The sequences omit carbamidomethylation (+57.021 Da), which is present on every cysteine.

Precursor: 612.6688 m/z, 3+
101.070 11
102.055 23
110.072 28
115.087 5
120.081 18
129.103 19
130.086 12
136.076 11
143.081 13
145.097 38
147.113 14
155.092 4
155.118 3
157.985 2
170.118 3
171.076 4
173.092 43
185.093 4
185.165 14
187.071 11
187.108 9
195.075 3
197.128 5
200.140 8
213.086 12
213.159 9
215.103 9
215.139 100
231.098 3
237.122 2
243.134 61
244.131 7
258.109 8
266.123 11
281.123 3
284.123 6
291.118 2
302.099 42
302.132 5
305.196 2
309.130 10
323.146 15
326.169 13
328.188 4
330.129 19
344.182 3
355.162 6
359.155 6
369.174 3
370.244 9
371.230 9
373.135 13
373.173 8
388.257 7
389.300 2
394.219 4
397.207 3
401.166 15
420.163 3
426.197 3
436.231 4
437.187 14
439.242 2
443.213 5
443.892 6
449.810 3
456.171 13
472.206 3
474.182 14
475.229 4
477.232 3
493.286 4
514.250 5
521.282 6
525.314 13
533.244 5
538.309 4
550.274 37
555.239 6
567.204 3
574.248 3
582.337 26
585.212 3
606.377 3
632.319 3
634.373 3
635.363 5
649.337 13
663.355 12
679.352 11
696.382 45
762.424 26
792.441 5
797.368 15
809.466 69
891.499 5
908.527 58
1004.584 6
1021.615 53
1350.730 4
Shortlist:
1. IETAADDVLVINGHQIK	0.99
Modifications: none
Elemental formula: C80H134N22O27
Theoretical neutral mass: 1834.9789 Da
Intensity explained: 76%
Cleavages seen: 11 of 16
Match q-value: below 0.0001
Precursor neutral mass: 1834.985 Da
Residues the ladder does not order: I1-E2, D6-V8, Q15-I16
Interpreted peaks: 101.070 Imm-Q, 102.055 Imm-E, 110.072 Imm-H, 115.087 int(AA-CO), 129.103 y1-H2O, 130.086 y1-NH3, 143.081 int(AA), 145.097 int(TA-CO), 147.113 y1, 173.092 int(TA), 185.165 int(VL-CO), 187.071 int(AD), 187.108 int(DV-CO), 213.086 int(ET-H2O), 213.159 int(VL), 215.103 int(DV), 215.139 a2, 231.098 int(ET), 243.134 b2, 244.131 int(TAA), 258.109 int(AAD), 266.123 int(HQ), 302.099 int(ADD), 309.130 int(NGH), 323.146 int(GHQ), 326.169 b3-H2O, 328.188 int(DVL), 330.129 int(DDV), 344.182 b3, 359.155 int(TAAD), 370.244 y3-H2O, 371.230 y3-NH3, 373.135 int(AADD), 373.173 int(ETAA), 388.257 y3, 397.207 b4-H2O, 401.166 int(ADDV), 436.231 int(GHQI), 437.187 int(NGHQ), 443.213 int(DDVL), 525.314 y4, 582.337 y5, 679.352 y6-NH3, 696.382 y6, 792.441 y7-NH3, 797.368 b8-H2O, 809.466 y7, 891.499 y8-NH3, 908.527 y8, 1004.584 y9-NH3, 1021.615 y9, 1350.730 y12

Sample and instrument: Experimental condition: material: cell pellet. The sample was digested using trypsin. Spectrometer: Q Exactive.